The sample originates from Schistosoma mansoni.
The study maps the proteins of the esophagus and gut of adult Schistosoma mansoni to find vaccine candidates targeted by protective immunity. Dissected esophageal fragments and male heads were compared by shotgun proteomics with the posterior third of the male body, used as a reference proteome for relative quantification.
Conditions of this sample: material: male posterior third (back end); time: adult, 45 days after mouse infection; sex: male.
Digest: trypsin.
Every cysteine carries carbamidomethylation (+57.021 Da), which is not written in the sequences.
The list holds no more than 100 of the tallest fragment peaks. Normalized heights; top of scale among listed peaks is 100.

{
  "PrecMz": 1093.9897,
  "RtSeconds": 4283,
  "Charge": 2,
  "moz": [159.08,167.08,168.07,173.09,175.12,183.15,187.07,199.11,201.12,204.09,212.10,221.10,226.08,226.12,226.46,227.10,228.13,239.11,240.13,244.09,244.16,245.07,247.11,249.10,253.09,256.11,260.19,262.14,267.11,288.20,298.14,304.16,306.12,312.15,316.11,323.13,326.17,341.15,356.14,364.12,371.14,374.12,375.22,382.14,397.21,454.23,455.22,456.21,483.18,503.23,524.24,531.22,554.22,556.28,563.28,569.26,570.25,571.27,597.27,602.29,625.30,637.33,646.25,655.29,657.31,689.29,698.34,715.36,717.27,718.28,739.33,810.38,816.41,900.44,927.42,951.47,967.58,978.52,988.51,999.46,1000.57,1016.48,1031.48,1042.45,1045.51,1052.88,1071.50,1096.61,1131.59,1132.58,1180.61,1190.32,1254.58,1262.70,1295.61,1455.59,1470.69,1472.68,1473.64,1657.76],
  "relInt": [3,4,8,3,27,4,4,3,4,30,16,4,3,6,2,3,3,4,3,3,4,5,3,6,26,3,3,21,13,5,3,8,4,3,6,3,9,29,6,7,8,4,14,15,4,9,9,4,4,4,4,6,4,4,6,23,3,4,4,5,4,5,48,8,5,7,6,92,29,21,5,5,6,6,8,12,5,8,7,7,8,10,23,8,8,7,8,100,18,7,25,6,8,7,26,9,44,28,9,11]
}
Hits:
#1 YTEHDAPIDEEATPNELDK, 99%
Modifications: none
Mass error: -0.1 ppm
Cleavages seen: 10 of 18
Peak assignments: y2 +DK (262.14), y3 +L (375.22), y6 +PNE (715.36), y7 +T (816.41), y9 +EA (1016.48), y13 (1470.69), b4 (531.22), b5 +D (646.25), b8 +API (927.42), b9 +D (1042.45), y6-NH3 (698.34), y9-NH3 (999.46), b2-H2O (247.11), a4 (503.23), internal PID (326.17), internal PNE (341.15), internal EHD-H2O (364.12), internal EHD (382.14), internal DAPI (397.21), internal PNEL (454.23), internal TEHD (483.18), internal PNELD (569.26), internal PIDEEA (655.29)